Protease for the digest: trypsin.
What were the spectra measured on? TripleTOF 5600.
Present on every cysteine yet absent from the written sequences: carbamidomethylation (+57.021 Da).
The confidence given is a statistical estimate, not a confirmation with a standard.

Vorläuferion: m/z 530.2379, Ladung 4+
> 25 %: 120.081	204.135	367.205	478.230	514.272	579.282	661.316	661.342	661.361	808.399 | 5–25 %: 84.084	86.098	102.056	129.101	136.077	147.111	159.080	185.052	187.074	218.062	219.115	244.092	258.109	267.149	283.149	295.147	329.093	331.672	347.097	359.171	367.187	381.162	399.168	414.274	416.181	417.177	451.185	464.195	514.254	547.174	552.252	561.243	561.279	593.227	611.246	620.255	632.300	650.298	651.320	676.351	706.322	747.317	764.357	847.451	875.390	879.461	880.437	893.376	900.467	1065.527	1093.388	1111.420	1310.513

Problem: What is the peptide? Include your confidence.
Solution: KYGETANECGEAFFFYGK, 0.99

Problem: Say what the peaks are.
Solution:
- imm E, 102.06
- imm F, 120.08
- y1-H2O, 129.10
- imm Y, 136.08
- y1, 147.11
- y2, 204.14
- internal-AF, 219.12
- internal-NE, 244.09
- internal-GEA, 258.11
- internal-FF-CO, 267.15
- internal-FF, 295.15
- internal-ETAN, 416.18
- internal-YGET, 451.19
- b4, 478.23
- y4, 514.27
- b5, 579.28
- b11-H2O²⁺, 611.25
- b11²⁺, 620.26
- b6-H2O, 632.30
- y5, 661.34
- b7-NH3, 747.32
- b7, 764.36
- y6, 808.40
- b8-H2O, 875.39
- b12, 1310.51

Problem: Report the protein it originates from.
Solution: Nuclear autoantigenic sperm protein (NASP, P49321), residues 76 to 93.

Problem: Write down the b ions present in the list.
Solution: b4, b5, b7, b11 and b12.